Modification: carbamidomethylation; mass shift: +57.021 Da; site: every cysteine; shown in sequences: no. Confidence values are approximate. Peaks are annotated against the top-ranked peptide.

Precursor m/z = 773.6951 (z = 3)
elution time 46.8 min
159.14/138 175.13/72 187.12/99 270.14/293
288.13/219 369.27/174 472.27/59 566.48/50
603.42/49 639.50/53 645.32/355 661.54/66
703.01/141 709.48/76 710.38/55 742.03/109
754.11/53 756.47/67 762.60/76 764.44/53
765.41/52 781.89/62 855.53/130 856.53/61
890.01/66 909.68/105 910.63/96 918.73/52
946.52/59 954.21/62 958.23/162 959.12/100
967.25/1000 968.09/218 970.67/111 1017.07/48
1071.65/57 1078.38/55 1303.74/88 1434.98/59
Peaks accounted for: y1 = 175.13, y6 = 661.54, y8 = 855.53, y9 = 970.67, y10 = 1071.65, y12 = 1303.74, y15(2+) = 781.89, y17(2+) = 890.01, y18(2+) = 918.73, y19(2+) = 967.25, y19(3+) = 645.32, b2 = 187.12, b3 = 288.13, y18-H2O(2+) = 909.68, y19-H2O(2+) = 958.23, b3-H2O = 270.14, b4-H2O = 369.27, a2 = 159.14, y8+i = 856.53
Suggested sequence: SVTVPGSEGAMTMTN(deam)GHSQTVAR
Certainty: 0.95
PTMs: deamidation on N15; Bond coverage: 12 of 22; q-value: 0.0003; Protein's organism: Toxoplasma gondii; Observed mass: 2318.063 Da

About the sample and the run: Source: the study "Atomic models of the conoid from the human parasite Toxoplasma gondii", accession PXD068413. Derived from Toxoplasma gondii. The digestion used trypsin. Run on Orbitrap Eclipse. Fragment m/z values are accurate only to about 0.5.